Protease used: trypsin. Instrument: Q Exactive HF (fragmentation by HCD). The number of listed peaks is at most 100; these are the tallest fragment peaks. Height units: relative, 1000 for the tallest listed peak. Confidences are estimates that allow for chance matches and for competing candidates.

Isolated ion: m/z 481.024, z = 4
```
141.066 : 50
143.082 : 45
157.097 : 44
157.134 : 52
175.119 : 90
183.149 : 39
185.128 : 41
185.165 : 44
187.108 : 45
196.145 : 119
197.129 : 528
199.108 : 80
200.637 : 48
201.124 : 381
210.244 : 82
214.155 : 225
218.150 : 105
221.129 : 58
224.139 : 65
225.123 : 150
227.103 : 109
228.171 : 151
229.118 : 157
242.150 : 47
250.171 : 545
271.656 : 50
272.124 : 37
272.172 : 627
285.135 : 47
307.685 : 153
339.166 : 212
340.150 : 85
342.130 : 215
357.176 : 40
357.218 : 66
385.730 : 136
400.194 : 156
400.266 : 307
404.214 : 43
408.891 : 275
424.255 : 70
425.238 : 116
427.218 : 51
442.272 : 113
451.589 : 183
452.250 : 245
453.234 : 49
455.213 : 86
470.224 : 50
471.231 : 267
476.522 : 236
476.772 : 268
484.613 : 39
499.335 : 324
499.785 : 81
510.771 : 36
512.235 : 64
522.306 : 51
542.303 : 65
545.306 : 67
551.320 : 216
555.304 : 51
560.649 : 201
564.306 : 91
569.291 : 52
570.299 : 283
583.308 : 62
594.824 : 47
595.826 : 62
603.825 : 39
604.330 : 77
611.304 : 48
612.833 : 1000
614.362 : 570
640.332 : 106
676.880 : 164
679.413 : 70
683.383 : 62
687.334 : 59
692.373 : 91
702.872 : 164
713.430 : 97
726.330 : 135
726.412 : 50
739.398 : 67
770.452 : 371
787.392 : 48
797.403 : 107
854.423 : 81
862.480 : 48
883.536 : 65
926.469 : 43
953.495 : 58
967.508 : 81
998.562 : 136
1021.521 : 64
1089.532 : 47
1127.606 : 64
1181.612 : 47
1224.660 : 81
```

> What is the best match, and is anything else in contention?
QLDIVKPEDLGVDVKPR (very high, 99%)

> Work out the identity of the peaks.
* 157.10 = internal-GV
* 175.12 = y1
* 199.11 = internal-PE-CO
* 200.64 = y3 2+
* 201.12 = internal-LD-CO
* 214.16 = a2
* 224.14 = b2-H2O
* 225.12 = b2-NH3
* 227.10 = internal-PE
* 228.17 = internal-VK
* 229.12 = internal-LD
* 242.15 = b2
* 250.17 = y4 2+
* 272.12 = internal-GVD
* 272.17 = y2
* 307.69 = y5 2+
* 339.17 = b3-H2O
* 340.15 = b3-NH3
* 342.13 = internal-PED
* 357.18 = b3
* 357.22 = y6 2+
* 385.73 = y7 2+
* 400.27 = y3
* 408.89 = y11 3+
* 442.27 = y8 2+
* 451.59 = y12 3+
* 452.25 = b4-H2O
* 453.23 = b4-NH3
* 455.21 = internal-PEDL
* 470.22 = internal-KPED
* 476.52 = p-H2O 4+
* 476.77 = p-NH3 4+
* 484.61 = y13 3+
* 499.34 = y4
* 499.79 = y9 2+
* 510.77 = b9-H2O 2+
* 512.24 = internal-PEDLG
* 522.31 = y14 3+
* 551.32 = b5-H2O
* 555.30 = y10-H2O 2+
* 560.65 = y15 3+
* 564.31 = y10 2+
* 595.83 = b11-H2O 2+
* 603.83 = y11-H2O 2+
* 611.30 = internal-PEDLGV
* 612.83 = y11 2+
* 614.36 = y5
* 676.88 = y12 2+
* 679.41 = b6-H2O
* 702.87 = b13-H2O 2+
* 713.43 = y6
* 726.41 = y13 2+
* 770.45 = y7
* 883.54 = y8
* 998.56 = y9
* 1021.52 = b9-NH3
* 1127.61 = y10
* 1224.66 = y11

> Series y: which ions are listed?
y1, y2, y3, y4, y5, y6, y7, y8, y9, y10, y11, y12, y13, y14 and y15.